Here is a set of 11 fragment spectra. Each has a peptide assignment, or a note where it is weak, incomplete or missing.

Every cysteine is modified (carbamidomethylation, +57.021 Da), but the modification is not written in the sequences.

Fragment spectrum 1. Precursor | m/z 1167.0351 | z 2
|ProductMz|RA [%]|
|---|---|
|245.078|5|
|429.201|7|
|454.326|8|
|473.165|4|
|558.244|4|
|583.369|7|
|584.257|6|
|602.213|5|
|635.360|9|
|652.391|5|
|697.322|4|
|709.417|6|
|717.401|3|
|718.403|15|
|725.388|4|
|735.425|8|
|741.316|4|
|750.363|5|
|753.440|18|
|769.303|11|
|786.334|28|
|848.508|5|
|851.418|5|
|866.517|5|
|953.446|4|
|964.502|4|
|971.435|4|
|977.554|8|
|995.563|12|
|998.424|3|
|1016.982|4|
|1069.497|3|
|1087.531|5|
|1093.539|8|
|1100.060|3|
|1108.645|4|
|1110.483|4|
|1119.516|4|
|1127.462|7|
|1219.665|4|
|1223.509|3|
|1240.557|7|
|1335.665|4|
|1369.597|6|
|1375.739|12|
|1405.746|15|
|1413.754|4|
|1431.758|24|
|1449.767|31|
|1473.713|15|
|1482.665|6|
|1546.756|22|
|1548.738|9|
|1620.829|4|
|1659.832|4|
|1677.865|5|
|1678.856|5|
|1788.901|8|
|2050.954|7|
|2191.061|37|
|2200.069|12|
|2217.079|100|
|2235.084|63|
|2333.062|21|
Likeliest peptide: AIEDEGGNPDEIEITS[Phospho]EGNK[Label:2H(4)]K[Label:2H(4)] (confidence 0.98)
Mods: phosphorylation on S16, a SILAC label on K20 and a SILAC label on K21
Precursor mass error: -0.1 ppm
Bond coverage: 11 of 20
Neutral mass: 2332.056 Da
Explained peaks: [(429.201, "b4"), (454.326, "y4"), (558.244, "b5"), (583.369, "y5"), (584.257, "PDEIE internal"), (652.391, "y6-H3PO4"), (725.388, "y13-H3PO4²⁺"), (750.363, "y6"), (753.440, "y7-H3PO4"), (769.303, "b8-NH3"), (786.334, "b8"), (851.418, "y7"), (866.517, "y8-H3PO4"), (964.502, "y8"), (995.563, "y9-H3PO4"), (998.424, "b10"), (1093.539, "y9"), (1108.645, "y10-H3PO4"), (1127.462, "b11"), (1223.509, "b12-NH3"), (1240.557, "b12"), (1335.665, "y11"), (1369.597, "b13"), (1449.767, "y13-H3PO4"), (1482.665, "b14"), (1620.829, "y15-H3PO4"), (1677.865, "y16-H3PO4"), (1678.856, "y16-H3PO4 13C"), (2050.954, "y19-H3PO4")]

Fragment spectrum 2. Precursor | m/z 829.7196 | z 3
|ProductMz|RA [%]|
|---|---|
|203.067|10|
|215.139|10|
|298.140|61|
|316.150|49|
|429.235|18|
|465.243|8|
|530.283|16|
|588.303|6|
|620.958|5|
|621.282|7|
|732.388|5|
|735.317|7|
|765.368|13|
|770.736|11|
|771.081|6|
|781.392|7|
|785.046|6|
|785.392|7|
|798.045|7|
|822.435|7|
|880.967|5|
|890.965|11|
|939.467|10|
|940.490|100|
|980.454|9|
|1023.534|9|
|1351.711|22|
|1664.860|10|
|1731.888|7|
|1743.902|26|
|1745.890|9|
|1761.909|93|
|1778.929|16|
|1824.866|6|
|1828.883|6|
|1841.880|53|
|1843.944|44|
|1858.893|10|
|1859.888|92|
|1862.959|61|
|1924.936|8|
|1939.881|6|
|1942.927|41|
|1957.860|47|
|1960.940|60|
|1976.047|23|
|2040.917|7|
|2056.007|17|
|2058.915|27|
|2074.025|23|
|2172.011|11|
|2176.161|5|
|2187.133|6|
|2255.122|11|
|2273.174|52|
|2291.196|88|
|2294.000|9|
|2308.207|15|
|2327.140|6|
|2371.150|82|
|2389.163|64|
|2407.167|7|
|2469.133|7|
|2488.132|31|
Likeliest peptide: DSLITPHVSR[Label:13C(6)]SS[Phospho]T[Phospho]PR[Label:13C(6)]ESPCGK[Label:2H(4)] (confidence 0.35); DSLITPHVSR[Label:13C(6)]S[Phospho]ST[Phospho]PR[Label:13C(6)]ESPCGK[Label:2H(4)] (confidence 0.25); DSLITPHVS[Phospho]R[Label:13C(6)]SST[Phospho]PR[Label:13C(6)]ESPCGK[Label:2H(4)] (confidence 0.20)
The fragments leave the site open.
Neutral mass: 2486.137 Da
Explained peaks, assuming the first: [(203.067, "b2"), (298.140, "b3-H2O"), (316.150, "b3"), (429.235, "b4"), (465.243, "y4"), (530.283, "b5"), (940.490, "y8"), (1023.534, "y9-H3PO4"), (1859.888, "y16-H3PO4"), (1924.936, "b17-H3PO4"), (1957.860, "y16"), (1960.940, "y17-H3PO4"), (2040.917, "y17-H2O"), (2058.915, "y17"), (2074.025, "y18-H3PO4"), (2172.011, "y18")]

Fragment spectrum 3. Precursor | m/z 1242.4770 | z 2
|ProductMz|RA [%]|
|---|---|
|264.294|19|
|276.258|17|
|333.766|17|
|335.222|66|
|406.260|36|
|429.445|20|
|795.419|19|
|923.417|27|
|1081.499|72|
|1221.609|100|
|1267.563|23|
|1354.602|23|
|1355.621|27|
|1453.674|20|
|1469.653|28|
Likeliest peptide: S[Phospho]FFTDGS[Phospho]LDSWGTSEDADAPSK[Label:2H(4)] (confidence 0.35); S[Phospho]FFT[Phospho]DGSLDSWGTSEDADAPSK[Label:2H(4)] (confidence 0.25); SFFT[Phospho]DGS[Phospho]LDSWGTSEDADAPSK[Label:2H(4)] (confidence 0.25)
The fragments leave the site open.
Neutral mass: 2482.939 Da
Explained peaks, assuming the first: [(335.222, "y3"), (406.260, "y4"), (923.417, "y9"), (1081.499, "y11"), (1267.563, "y12"), (1354.602, "y13"), (1469.653, "y14")]

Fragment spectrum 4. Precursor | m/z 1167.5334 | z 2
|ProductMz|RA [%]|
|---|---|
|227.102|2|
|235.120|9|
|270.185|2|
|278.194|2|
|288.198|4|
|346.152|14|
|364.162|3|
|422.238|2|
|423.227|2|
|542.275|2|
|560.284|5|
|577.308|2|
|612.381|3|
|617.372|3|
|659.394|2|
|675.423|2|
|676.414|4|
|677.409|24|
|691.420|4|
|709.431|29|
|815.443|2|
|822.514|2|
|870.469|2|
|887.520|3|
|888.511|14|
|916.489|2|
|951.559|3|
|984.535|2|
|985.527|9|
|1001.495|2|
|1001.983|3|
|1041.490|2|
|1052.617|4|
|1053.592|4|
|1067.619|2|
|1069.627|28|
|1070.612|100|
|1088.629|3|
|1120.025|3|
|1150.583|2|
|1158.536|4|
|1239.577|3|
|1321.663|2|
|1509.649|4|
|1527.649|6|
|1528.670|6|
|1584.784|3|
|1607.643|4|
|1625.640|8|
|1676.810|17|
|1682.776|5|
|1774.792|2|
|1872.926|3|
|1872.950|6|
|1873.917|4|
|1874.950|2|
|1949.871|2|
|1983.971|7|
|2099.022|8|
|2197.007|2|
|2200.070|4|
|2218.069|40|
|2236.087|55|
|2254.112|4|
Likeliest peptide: HPEPVPEEGS[Phospho]EDELPPQVHK[Label:2H(4)] (confidence 0.99)
Mods: phosphorylation on S10 and a SILAC label on K20
Precursor mass error: +0.3 ppm
Bond coverage: 9 of 19
Neutral mass: 2333.052 Da
Explained peaks: [(235.120, "b2"), (270.185, "y2-H2O"), (288.198, "y2"), (346.152, "b3-H2O"), (364.162, "b3"), (422.238, "PPQV internal"), (423.227, "PEPV internal"), (542.275, "b5-H2O"), (560.284, "b5"), (612.381, "y5"), (709.431, "y6"), (822.514, "y7"), (951.559, "y8"), (1001.495, "y18-H3PO4²⁺"), (1158.536, "prec-H2O²⁺"), (1321.663, "y12-H3PO4"), (1607.643, "b14-H2O"), (1625.640, "b14"), (1676.810, "y15-H3PO4"), (1774.792, "y15"), (1872.926, "y17-H3PO4"), (1873.917, "y17-H3PO4 13C"), (2099.022, "y19-H3PO4"), (2197.007, "y19")]

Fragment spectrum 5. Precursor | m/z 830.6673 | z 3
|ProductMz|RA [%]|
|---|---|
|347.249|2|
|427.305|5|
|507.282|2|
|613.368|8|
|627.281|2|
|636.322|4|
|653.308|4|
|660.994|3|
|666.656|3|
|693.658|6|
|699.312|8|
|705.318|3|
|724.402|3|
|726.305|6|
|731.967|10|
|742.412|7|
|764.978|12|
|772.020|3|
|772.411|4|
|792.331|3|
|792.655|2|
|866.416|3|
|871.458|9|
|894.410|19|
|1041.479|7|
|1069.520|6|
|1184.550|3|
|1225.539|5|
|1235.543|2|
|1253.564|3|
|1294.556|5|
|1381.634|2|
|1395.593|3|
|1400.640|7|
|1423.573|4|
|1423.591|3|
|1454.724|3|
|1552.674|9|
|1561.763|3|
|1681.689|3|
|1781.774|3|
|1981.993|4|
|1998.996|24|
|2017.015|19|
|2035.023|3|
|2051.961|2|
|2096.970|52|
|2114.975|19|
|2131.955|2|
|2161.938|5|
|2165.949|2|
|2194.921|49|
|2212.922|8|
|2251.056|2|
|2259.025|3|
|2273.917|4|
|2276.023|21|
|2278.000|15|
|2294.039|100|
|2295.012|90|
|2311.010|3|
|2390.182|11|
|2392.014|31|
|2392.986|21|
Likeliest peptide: R[Label:13C(6)]IACEEEFS[Phospho]DS[Phospho]EEEGEGGR[Label:13C(6)]K[Label:2H(4)] (confidence 0.90)
Mods: a heavy SILAC label on R1, phosphorylation on S9, phosphorylation on S11, a heavy SILAC label on R19 and a SILAC label on K20
Precursor mass error: +0.2 ppm
Bond coverage: 9 of 19
Neutral mass: 2488.980 Da
Explained peaks: [(347.249, "b3"), (427.305, "y4"), (507.282, "b4"), (613.368, "y6"), (636.322, "b5"), (724.402, "y7-H2O"), (742.412, "y7"), (866.416, "a7"), (871.458, "y8"), (894.410, "b7"), (1041.479, "b8"), (1069.520, "y10-H3PO4"), (1184.550, "y11-H3PO4"), (1225.539, "b10-H3PO4")]

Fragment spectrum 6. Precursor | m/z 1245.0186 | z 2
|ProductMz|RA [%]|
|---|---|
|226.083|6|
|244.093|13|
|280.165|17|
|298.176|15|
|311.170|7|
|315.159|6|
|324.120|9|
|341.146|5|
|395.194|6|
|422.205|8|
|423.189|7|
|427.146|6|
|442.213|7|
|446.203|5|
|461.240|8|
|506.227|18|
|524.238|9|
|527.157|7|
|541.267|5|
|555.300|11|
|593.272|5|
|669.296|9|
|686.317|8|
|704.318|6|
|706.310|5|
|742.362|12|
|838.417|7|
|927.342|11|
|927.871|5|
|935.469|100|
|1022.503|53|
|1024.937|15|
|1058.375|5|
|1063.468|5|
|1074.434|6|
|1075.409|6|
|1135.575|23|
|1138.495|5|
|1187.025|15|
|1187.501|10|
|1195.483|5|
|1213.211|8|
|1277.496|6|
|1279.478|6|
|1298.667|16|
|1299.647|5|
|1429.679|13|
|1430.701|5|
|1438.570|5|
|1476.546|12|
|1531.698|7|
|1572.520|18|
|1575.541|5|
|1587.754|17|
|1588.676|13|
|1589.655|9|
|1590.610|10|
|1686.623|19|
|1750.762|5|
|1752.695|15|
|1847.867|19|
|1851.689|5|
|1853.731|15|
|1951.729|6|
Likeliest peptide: QADS[Phospho]CPYGTMYLSPPADTSWR[Label:13C(6)] (confidence 0.85)
Mods: phosphorylation on S4 and a heavy SILAC label on R21
Precursor mass error: +2.2 ppm
Bond coverage: 9 of 20
Neutral mass: 2488.023 Da
Explained peaks: [(280.165, "LSP-H2O internal"), (298.176, "LSP internal"), (461.240, "YLSP internal"), (555.300, "y4"), (838.417, "y7"), (935.469, "y8"), (1022.503, "y9"), (1135.575, "y10"), (1298.667, "y11"), (1429.679, "y12"), (1587.754, "y14"), (1847.867, "y16")]

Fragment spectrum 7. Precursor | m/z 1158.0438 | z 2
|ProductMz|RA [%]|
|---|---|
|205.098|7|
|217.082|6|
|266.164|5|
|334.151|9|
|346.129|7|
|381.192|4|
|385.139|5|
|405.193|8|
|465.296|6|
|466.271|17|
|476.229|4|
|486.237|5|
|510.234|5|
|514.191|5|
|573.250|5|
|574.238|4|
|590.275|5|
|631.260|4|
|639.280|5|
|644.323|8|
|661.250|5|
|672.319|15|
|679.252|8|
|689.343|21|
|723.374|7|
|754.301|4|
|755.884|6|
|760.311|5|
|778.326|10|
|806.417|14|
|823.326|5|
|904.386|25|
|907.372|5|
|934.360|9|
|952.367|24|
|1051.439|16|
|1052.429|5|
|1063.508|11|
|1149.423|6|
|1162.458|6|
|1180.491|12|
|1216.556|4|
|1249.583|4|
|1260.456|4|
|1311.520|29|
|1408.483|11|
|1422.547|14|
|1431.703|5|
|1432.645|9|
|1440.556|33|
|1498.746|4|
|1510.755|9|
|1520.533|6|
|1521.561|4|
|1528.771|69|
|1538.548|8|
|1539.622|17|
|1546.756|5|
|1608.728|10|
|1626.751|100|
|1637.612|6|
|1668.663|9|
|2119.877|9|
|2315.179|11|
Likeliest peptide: FWAANVPPSEALQPSSS[Phospho]PSTR[Label:13C(6)] (confidence 0.75); FWAANVPPSEALQPSS[Phospho]SPSTR[Label:13C(6)] (confidence 0.10); FWAANVPPSEALQPS[Phospho]SSPSTR[Label:13C(6)] (confidence 0.10)
The fragments leave the site open.
Neutral mass: 2314.073 Da
Explained peaks, assuming the first: [(217.082, "SE internal"), (334.151, "b2"), (405.193, "b3"), (466.271, "y4"), (476.229, "b4"), (573.250, "b5-NH3"), (590.275, "b5"), (672.319, "b6-NH3"), (689.343, "b6"), (806.417, "y8-H3PO4"), (904.386, "y8"), (1216.556, "y11"), (1431.703, "y14-H3PO4"), (1432.645, "y13"), (1528.771, "y15-H3PO4"), (1608.728, "y15-H2O"), (1626.751, "y15")]

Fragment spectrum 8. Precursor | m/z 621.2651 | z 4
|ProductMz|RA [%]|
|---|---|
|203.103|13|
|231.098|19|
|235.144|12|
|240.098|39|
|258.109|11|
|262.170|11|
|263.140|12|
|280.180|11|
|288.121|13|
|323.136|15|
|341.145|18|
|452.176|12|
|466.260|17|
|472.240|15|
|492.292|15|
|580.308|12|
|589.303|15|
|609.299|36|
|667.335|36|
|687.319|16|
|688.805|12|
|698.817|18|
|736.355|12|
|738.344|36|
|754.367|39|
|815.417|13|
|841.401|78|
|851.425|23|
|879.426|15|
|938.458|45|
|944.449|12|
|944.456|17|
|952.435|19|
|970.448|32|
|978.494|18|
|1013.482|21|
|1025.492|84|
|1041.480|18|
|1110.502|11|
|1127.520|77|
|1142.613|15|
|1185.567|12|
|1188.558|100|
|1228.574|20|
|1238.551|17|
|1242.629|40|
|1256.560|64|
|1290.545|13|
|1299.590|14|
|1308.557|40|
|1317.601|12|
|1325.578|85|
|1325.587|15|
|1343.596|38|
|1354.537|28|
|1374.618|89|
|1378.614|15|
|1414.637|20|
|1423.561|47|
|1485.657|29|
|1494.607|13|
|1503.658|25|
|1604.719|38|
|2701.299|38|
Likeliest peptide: TR[Label:13C(6)]LDHGEES[Phospho]NESAESSSNWEK[Label:2H(4)] (confidence 0.95); TR[Label:13C(6)]LDHGEESNES[Phospho]AESSSNWEK[Label:2H(4)] (confidence 0.05)
The fragments leave the site open.
Mods: a heavy SILAC label on R2, phosphorylation on S9 and a SILAC label on K21
Precursor mass error: -0.5 ppm
Bond coverage: 12 of 20
Neutral mass: 2481.031 Da
Explained peaks, assuming the first: [(262.170, "y2-H2O"), (280.180, "y2"), (288.121, "ESA internal"), (466.260, "y3"), (492.292, "b4"), (580.308, "y4"), (667.335, "y5"), (736.355, "y6-H2O"), (754.367, "y6"), (815.417, "b7"), (841.401, "y7"), (944.456, "b8"), (952.435, "y8-H2O"), (970.448, "y8"), (1013.482, "b9-H3PO4"), (1041.480, "y9"), (1110.502, "y10-H2O"), (1127.520, "b10-H3PO4"), (1256.560, "b11-H3PO4"), (1343.596, "b12-H3PO4"), (1354.537, "b11"), (1414.637, "b13-H3PO4"), (1423.561, "b12-H2O"), (1494.607, "b13-H2O")]

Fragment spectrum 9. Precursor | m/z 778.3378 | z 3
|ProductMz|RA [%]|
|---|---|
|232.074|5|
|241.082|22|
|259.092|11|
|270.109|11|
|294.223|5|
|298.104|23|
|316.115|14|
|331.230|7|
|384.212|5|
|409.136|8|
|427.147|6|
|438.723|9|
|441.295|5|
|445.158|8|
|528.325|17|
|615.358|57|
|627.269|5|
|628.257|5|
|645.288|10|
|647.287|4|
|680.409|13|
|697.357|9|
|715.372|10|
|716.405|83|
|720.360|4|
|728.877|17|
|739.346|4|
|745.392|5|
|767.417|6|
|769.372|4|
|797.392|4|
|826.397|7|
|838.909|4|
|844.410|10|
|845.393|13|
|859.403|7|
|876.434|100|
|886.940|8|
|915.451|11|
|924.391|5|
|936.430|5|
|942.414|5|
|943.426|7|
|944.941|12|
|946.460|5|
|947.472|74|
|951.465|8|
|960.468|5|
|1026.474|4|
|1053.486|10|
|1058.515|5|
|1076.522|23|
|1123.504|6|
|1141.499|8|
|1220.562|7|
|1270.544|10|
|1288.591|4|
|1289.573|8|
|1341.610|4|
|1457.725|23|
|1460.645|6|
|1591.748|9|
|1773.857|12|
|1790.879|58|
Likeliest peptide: EGEEPTK[Label:2H(4)]GNS[Phospho]GSEACTSSFLR[Label:13C(6)] (confidence 0.80); EGEEPT[Phospho]K[Label:2H(4)]GNSGSEACTSSFLR[Label:13C(6)] (confidence 0.10); EGEEPTK[Label:2H(4)]GNSGS[Phospho]EACTSSFLR[Label:13C(6)] (confidence 0.05)
The fragments leave the site open.
Neutral mass: 2331.992 Da
Explained peaks, assuming the first: [(232.074, "AC internal"), (241.082, "EE-H2O internal"), (259.092, "EE internal"), (294.223, "y2"), (298.104, "b3-H2O"), (316.115, "b3"), (331.230, "PTK[Label:2H(4)] internal"), (427.147, "b4-H2O"), (438.723, "y7²⁺"), (441.295, "y3"), (445.158, "b4"), (528.325, "y4"), (615.358, "y5"), (645.288, "y12-H3PO4²⁺"), (716.405, "y6"), (859.403, "y7-NH3"), (876.434, "y7"), (936.430, "y17-NH3²⁺"), (944.941, "y17²⁺"), (946.460, "b9"), (947.472, "y8"), (960.468, "y18-H3PO4²⁺"), (1053.486, "y20-H3PO4²⁺"), (1058.515, "y9-H2O"), (1076.522, "y9"), (1220.562, "y11"), (1289.573, "y12-H3PO4"), (1460.645, "y14-H3PO4"), (1790.879, "y17-H3PO4")]

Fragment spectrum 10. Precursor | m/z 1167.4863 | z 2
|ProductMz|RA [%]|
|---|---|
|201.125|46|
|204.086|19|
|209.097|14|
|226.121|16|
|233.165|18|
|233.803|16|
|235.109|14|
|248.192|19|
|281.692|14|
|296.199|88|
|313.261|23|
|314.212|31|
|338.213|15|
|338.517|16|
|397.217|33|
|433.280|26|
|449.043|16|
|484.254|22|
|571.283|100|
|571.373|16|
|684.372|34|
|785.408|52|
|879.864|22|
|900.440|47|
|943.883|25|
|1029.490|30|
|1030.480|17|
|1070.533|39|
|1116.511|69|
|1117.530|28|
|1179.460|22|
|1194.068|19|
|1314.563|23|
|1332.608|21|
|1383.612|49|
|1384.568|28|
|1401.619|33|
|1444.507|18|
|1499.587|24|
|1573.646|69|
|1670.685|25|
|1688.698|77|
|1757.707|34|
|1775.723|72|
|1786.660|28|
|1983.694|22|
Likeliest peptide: LSLFSDGDS[Phospho]SESEDTLSSSER[Label:13C(6)] (confidence 0.90); LSLFSDGDSS[Phospho]ESEDTLSSSER[Label:13C(6)] (confidence 0.05)
The fragments leave the site open.
Mods: phosphorylation on S9 and a heavy SILAC label on R21
Precursor mass error: +2.3 ppm
Bond coverage: 13 of 20
Neutral mass: 2332.958 Da
Explained peaks, assuming the first: [(201.125, "b2"), (235.109, "FS internal"), (296.199, "b3-H2O"), (314.212, "b3"), (397.217, "y3"), (484.254, "y4"), (571.283, "y5"), (684.372, "y6"), (785.408, "y7"), (900.440, "y8"), (1029.490, "y9"), (1116.511, "y10"), (1314.563, "y12-H2O"), (1332.608, "y12"), (1401.619, "y13-H3PO4"), (1499.587, "y13"), (1573.646, "y15-H3PO4"), (1688.698, "y16-H3PO4"), (1775.723, "y17-H3PO4"), (1786.660, "y16")]

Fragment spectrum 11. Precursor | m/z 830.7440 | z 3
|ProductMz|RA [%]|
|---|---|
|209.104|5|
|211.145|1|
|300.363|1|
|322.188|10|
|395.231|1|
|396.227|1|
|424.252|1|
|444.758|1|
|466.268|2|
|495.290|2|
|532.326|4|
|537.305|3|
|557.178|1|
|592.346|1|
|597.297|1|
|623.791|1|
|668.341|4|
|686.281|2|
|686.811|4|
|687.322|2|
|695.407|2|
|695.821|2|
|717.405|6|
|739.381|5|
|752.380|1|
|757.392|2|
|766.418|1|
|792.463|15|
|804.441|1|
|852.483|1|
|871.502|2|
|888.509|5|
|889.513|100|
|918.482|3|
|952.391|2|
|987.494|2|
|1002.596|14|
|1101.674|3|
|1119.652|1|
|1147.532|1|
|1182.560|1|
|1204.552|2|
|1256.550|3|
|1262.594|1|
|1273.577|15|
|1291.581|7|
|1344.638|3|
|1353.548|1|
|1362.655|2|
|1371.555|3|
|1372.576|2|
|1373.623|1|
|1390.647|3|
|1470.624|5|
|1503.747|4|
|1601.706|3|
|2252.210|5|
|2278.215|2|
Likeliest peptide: AHLPLGQSNS[Phospho]CGSVLPPSLAAMAK[Label:2H(4)] (confidence 0.98)
Mods: phosphorylation on S10 and a SILAC label on K24
Precursor mass error: -0.3 ppm
Bond coverage: 13 of 23
Neutral mass: 2489.210 Da
Explained peaks: [(209.104, "b2"), (211.145, "LP internal"), (322.188, "b3"), (395.231, "LPPS internal"), (396.227, "PLGQ internal"), (424.252, "y4"), (466.268, "PPSLA internal"), (495.290, "y5"), (532.326, "b5"), (537.305, "PPSLAA internal"), (597.297, "PLGQSN internal"), (686.281, "b13-H2O²⁺"), (695.407, "y7"), (717.405, "b7"), (752.380, "b15-H3PO4²⁺"), (792.463, "y8"), (804.441, "b8"), (871.502, "y9-H2O"), (889.513, "y9"), (918.482, "b9"), (987.494, "b10-H3PO4"), (1002.596, "y10"), (1101.674, "y11"), (1147.532, "b11-H3PO4"), (1204.552, "b12-H3PO4"), (1291.581, "b13-H3PO4"), (1371.555, "b13-H2O"), (1390.647, "b14-H3PO4"), (1470.624, "b14-H2O"), (1503.747, "b15-H3PO4"), (1601.706, "b15")]

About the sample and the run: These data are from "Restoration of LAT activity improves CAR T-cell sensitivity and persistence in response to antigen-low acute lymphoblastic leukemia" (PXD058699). organism=Homo sapiens. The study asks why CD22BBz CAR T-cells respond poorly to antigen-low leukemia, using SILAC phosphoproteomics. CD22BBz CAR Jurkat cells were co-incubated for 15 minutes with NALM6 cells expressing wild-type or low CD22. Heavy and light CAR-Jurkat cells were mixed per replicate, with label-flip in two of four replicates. Proteolytic enzyme: trypsin. Instrument = Q Exactive HF-X. These are deconvoluted peaks, so an ion of higher charge, the precursor included, can appear at its 1+ m/z.